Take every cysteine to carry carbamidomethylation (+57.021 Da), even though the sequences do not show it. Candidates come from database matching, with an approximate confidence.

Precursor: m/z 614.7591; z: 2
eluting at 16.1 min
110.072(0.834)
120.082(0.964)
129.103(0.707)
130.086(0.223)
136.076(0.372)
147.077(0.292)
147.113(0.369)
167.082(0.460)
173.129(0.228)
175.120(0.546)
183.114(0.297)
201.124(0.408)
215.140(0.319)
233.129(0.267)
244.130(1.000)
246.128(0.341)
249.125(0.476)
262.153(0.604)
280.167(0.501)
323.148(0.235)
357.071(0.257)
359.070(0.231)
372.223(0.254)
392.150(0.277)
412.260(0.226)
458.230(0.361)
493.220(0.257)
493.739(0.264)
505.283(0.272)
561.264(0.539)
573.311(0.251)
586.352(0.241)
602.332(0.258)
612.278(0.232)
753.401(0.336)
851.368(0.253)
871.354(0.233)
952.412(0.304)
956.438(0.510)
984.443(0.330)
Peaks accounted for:
mz,ion
175.120,y1 +R
262.153,y2 +S
561.264,y5 +PSD
952.412,y8 +DFE
392.150,b3 +FED
249.125,a2
120.082,immonium F
Best match: FEDFEPSDSR
Chance of being right: 99%
Mods: none; Elemental formula: C53H73N13O21; Calculated monoisotopic mass: 1227.5044 Da; Bond coverage: 5 of 9; From protein: E3 ubiquitin-protein ligase HECTD3 (HECTD3, Q5T447); Protein's organism: Homo sapiens; Order not shown by the fragments: F1-E2, F4-E5, P6-D8

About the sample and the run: The origin of the sample is Homo sapiens. Experimental condition: material: BCL6 immunocomplex gel band; extract: BCL6 immunoprecipitation, in-gel trypsin digest; treatment: bait: BCL6. Protease for the digest: trypsin. Fragmentation by HCD; spectra measured on Orbitrap Fusion Lumos.